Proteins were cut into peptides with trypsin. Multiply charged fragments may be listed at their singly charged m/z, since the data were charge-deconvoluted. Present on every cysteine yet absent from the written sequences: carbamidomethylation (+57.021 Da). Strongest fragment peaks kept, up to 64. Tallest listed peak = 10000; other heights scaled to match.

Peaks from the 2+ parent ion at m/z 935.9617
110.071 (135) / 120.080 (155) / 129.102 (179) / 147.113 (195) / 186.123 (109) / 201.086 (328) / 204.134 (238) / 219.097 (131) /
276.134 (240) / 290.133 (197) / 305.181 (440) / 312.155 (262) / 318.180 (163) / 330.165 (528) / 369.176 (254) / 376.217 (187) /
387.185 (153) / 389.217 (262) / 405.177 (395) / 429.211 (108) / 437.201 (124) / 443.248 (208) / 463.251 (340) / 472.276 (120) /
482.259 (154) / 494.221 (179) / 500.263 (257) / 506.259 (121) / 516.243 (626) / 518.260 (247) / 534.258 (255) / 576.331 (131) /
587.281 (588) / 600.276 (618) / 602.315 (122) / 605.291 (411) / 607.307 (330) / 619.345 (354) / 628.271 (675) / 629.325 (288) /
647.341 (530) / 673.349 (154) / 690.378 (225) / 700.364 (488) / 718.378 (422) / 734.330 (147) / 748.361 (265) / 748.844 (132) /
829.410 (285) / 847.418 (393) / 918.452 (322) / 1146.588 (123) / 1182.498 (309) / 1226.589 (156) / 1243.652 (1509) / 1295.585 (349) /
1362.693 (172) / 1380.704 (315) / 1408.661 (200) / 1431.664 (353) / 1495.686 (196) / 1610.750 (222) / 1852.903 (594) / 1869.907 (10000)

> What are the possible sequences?
FLDDHPGGDEVLLSATGK
Match confidence: firm, 99%

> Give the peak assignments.
y1+ at 147.113, y2+ at 204.134, y3+ at 305.181, y4+ at 376.217, y5+ at 463.251, y6+ at 576.331, y12+ at 1146.588, y13+ at 1243.652, y14+ at 1380.704, y16+ at 1610.750, b5+ at 628.271, b11+ at 1182.498, b12+ at 1295.585, b13+ at 1408.661, b14+ at 1495.686, b14++ at 748.361, y1-H2O+ at 129.102, y2-H2O+ at 186.123, y14-H2O+ at 1362.693, a5+ at 600.276, imm. H at 110.071, imm. F at 120.080

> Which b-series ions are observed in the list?
b5, b11, b12, b13 and b14.

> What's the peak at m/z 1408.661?
At m/z 1408.661: b13+, corresponding to the first 13 residues (FLDDHPGGDEVLL), charge 1+.